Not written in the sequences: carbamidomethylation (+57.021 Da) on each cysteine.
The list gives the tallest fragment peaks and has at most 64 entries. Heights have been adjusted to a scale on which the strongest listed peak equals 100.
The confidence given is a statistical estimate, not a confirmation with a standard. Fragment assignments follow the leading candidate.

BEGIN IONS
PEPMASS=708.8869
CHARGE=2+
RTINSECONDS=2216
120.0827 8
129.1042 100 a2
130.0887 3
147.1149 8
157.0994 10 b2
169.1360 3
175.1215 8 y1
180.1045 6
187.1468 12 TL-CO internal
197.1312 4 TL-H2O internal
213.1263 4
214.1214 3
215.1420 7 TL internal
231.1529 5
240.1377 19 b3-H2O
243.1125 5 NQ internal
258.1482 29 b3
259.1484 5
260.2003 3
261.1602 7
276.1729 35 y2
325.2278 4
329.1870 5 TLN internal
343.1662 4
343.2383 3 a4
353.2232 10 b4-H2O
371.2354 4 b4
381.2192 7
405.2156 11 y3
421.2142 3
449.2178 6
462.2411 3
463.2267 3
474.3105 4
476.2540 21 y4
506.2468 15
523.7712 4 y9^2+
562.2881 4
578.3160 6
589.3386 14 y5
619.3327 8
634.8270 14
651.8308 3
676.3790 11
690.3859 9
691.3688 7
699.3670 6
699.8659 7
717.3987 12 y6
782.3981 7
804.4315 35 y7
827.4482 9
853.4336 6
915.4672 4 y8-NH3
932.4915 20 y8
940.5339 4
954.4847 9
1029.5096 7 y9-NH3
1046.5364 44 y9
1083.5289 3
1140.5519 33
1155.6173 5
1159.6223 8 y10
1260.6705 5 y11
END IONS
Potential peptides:
  GVTLNQSQIAETR, 99%
Mods: none
Formula: C58H101N19O22
Calculated monoisotopic mass: 1415.7369 Da
Mass error: +15.8 ppm
Matched intensity: 63%
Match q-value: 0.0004
Order not shown by the fragments: G1-V2
Probable co-eluting peptide: FKGETAYLGGMNK (2+, m/z 708.36): y1 (147.1149); y2 (261.1602); b4 (462.2411); y5 (506.2468); y6 (619.3327); y7 (782.3981); y8 (853.4336); y9 (954.4847); y10 (1083.5289); y11 (1140.5519)

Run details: Sample conditions: material: bacterial cells; medium: meat simulation medium; time: exponential growth phase. The protease used was trypsin. The peptide ions were fragmented by HCD; the mass spectrometer was Q Exactive HF-X.